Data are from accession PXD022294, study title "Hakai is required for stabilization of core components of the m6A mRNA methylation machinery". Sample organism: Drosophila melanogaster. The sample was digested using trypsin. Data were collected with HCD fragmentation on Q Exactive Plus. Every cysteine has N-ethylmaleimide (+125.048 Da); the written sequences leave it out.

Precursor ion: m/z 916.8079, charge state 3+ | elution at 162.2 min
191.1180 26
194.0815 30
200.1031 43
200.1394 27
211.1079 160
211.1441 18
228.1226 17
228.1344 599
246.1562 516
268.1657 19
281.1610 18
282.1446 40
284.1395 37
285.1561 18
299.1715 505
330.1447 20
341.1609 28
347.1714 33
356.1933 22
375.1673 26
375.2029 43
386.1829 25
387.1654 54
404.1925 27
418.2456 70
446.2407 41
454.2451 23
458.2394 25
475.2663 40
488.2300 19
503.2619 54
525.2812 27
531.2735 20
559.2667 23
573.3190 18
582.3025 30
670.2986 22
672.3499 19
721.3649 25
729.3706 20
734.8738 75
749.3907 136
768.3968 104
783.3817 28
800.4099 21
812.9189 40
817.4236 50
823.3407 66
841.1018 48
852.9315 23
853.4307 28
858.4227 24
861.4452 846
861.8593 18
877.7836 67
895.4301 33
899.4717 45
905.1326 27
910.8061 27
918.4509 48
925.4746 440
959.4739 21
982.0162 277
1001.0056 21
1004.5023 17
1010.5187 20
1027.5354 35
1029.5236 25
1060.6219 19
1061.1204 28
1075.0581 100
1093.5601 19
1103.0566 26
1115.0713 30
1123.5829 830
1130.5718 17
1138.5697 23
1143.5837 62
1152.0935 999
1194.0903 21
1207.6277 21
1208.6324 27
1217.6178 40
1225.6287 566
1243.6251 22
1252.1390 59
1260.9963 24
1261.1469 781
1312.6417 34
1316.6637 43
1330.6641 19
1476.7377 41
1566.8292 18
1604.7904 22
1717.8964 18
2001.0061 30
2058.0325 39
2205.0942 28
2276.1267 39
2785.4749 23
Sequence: VQAFGPWLQPGVRPNAATHFNVDAR (confidence 99%)
Modifications: none; Elemental formula: C125H186N38O33; Precursor error: -0.9 ppm; Intensity explained: 83%; Protein match: Filamin-A (cher, Q9VEN1); Protein positions: 743-767; Observed mass: 2747.402 Da
Identified fragments: 200.1031 -> internal QA, 200.1394 -> a(2), 211.1079 -> b(2)-17, 228.1344 -> b(2), 246.1562 -> y(2), 281.1610 -> b(3)-18, 282.1446 -> b(3)-17, 284.1395 -> internal PW, 299.1715 -> b(3), 341.1609 -> internal GPW, 347.1714 -> internal QAF, 386.1829 -> internal THF, 404.1925 -> internal QAFG, 418.2456 -> a(4), 446.2407 -> b(4), 454.2451 -> internal GPWL, 475.2663 -> a(5), 488.2300 -> internal FGPW, 503.2619 -> b(5), 525.2812 -> internal PWLQ, 582.3025 -> b(6)-18, 721.3649 -> y(6), 734.8738 -> y(13)^2+, 812.9189 -> y(15)^2+, 817.4236 -> y(22)^3+, 841.1018 -> y(23)^3+, 852.9315 -> y(16)-17^2+, 853.4307 -> y(16)-17^2+ iso1, 858.4227 -> y(7), 861.4452 -> y(16)^2+, 899.4717 -> b(8), 910.8061 -> parent-18^3+, 925.4746 -> y(17)^2+, 959.4739 -> y(8), 982.0162 -> y(18)^2+, 1010.5187 -> b(9)-17, 1027.5354 -> b(9), 1075.0581 -> y(19)^2+, 1115.0713 -> y(20)-17^2+, 1123.5829 -> y(20)^2+, 1143.5837 -> y(21)-17^2+, 1152.0935 -> y(21)^2+, 1225.6287 -> y(22)^2+, 1243.6251 -> b(23)-17^2+, 1252.1390 -> b(23)^2+, 1261.1469 -> y(23)^2+, 1312.6417 -> y(12), 1316.6637 -> y(24)-17^2+